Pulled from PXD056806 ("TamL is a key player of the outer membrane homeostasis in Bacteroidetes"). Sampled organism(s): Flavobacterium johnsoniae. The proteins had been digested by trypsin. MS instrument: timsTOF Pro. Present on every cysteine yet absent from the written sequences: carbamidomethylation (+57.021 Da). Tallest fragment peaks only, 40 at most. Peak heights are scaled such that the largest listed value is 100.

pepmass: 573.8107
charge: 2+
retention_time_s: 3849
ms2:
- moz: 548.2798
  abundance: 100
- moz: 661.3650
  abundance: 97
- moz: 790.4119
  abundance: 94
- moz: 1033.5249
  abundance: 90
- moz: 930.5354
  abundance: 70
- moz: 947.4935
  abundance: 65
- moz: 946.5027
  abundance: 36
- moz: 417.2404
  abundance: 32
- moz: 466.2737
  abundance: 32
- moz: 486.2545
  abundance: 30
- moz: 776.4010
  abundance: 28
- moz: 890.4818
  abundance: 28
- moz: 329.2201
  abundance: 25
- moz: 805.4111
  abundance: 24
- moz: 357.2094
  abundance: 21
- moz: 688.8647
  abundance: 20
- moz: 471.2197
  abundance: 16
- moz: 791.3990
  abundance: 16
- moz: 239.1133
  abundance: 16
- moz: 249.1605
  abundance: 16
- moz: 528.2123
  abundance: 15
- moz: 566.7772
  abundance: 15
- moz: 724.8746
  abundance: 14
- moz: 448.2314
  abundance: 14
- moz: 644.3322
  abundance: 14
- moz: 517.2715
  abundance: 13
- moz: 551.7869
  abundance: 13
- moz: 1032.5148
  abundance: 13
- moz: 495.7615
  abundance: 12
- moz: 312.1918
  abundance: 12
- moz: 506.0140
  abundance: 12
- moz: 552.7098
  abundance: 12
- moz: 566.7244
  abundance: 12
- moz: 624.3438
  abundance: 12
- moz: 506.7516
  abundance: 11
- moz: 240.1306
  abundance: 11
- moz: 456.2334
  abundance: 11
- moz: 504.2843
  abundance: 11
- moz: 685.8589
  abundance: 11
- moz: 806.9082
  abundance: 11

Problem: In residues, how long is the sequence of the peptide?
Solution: Number of residues: 10.

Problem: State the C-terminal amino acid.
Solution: Residue: arginine (R).

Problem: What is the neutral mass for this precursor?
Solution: Applying (m/z − 1.00728) × 2 yields 1145.607 Da.

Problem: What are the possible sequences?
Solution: ISGVEIPFER 99%

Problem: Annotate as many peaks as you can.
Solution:
b3-H2O 240.1306
a4 329.2201
b4 357.2094
b5 486.2545
y9 2+ 517.2715
y4 548.2798
y5-NH3 644.3322
y5 661.3650
y6 790.4119
y8 946.5027
y9 1033.5249

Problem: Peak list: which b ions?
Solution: b4 and b5.